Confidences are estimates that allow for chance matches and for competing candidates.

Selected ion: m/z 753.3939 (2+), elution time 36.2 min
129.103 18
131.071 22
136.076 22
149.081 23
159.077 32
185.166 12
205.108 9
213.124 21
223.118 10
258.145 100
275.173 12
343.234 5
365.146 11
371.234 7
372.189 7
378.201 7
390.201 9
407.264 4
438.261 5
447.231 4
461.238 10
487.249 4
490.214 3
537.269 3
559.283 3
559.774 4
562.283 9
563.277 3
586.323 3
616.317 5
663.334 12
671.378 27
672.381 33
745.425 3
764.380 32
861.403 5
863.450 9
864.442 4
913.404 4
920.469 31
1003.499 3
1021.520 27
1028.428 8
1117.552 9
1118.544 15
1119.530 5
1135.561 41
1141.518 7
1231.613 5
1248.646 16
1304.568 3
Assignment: SAVINTGVTTTADQK
Confidence: very strong
Backbone bonds with an ion: 12 of 14; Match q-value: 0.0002; Neutral mass: 1504.773 Da; Stretches of unproven order: S1-A2, Q14-K15
Ions assigned: [(275.17, "y2"), (390.20, "y3"), (461.24, "y4"), (562.28, "y5"), (663.33, "y6"), (764.38, "y7"), (863.45, "y8"), (920.47, "y9"), (1021.52, "y10"), (1135.56, "y11"), (1248.65, "y12"), (159.08, "b2"), (258.15, "b3"), (371.23, "b4"), (586.32, "b6"), (1231.61, "b13"), (129.10, "y1-H2O"), (372.19, "y3-H2O"), (1003.50, "y10-H2O"), (1117.55, "y11-H2O"), (1118.54, "y11-NH3"), (559.28, "y11-H2O++"), (559.77, "y11-NH3++"), (616.32, "y12-NH3++"), (343.23, "a4")]

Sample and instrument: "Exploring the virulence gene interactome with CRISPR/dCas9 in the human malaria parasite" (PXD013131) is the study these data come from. This one is from Plasmodium falciparum 3D7. The sample: strain: 3D7. Protease used: trypsin. The spectra come from Q Exactive HF-X, and fragmentation was by HCD.